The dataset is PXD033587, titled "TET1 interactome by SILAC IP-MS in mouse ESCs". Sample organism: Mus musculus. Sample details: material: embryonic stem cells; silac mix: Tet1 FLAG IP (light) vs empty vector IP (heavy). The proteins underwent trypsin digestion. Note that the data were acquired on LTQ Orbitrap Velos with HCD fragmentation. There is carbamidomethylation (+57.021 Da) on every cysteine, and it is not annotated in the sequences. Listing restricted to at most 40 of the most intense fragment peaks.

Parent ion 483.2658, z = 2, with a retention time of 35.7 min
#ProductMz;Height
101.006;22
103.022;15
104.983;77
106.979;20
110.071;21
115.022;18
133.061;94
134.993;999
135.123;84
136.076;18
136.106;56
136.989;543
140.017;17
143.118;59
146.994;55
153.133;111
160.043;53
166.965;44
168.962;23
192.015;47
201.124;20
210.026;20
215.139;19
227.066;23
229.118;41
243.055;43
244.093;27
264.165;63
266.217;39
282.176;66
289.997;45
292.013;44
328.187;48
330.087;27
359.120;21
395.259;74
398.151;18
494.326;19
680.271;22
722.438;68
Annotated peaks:
153.133	y1
282.176	y2
395.259	y3
494.326	y4
722.438	y6
244.093	b2
359.120	b3
135.123	y1-H2O
136.106	y1-NH3
264.165	y2-H2O
227.066	b2-NH3
Sequence: DQDLVIEK[+6.0201] (0.99)
Modifications: a heavy SILAC label on K8
Mass error: -0.2 ppm
Cleavages seen: 6 of 7
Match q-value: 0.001
Protein match: Little elongation complex subunit 1 (Ice1, E9Q286)
Location: 1383-1390